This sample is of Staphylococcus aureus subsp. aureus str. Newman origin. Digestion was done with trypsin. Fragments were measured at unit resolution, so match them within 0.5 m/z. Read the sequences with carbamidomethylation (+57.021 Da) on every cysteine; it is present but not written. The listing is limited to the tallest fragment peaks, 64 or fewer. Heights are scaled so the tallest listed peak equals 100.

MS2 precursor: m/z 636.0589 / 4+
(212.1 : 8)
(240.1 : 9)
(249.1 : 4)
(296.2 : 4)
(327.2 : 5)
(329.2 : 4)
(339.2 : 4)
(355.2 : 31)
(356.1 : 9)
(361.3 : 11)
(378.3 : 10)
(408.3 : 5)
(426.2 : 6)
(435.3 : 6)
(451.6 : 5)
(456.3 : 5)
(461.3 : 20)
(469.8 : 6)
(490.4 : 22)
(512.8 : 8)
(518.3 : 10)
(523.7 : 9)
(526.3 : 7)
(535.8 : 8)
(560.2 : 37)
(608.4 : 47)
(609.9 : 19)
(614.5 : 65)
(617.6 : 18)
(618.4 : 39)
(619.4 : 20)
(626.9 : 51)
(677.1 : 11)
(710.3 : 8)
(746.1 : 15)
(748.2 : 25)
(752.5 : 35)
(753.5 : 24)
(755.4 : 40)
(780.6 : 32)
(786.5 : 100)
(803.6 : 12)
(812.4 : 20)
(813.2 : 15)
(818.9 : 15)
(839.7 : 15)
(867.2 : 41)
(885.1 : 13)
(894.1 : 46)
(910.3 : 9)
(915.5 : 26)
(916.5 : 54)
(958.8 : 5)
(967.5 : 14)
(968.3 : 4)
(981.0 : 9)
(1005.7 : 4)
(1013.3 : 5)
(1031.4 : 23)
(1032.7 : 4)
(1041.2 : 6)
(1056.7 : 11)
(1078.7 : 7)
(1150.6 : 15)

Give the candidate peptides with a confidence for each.
1) SPDSGHEVELVKEESYFFNISK	99%

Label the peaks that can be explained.
786.5 is y20+++, 916.5 is y15++, 608.4 is y5, 894.1 is b16++, 867.2 is y14++, 755.4 is y6, 748.2 is y19+++, 812.4 is b15++, 461.3 is y4, 746.1 is y12++, 818.9 is y21+++, 1150.6 is b11, 967.5 is b17++, 885.1 is b16-H2O++, 803.6 is b15-H2O++, 378.3 is y6++, 981.0 is y16++, 710.3 is b7, 526.3 is b10++, 469.8 is b9++, 426.2 is b5-H2O, 1005.7 is y8, 329.2 is y3-H2O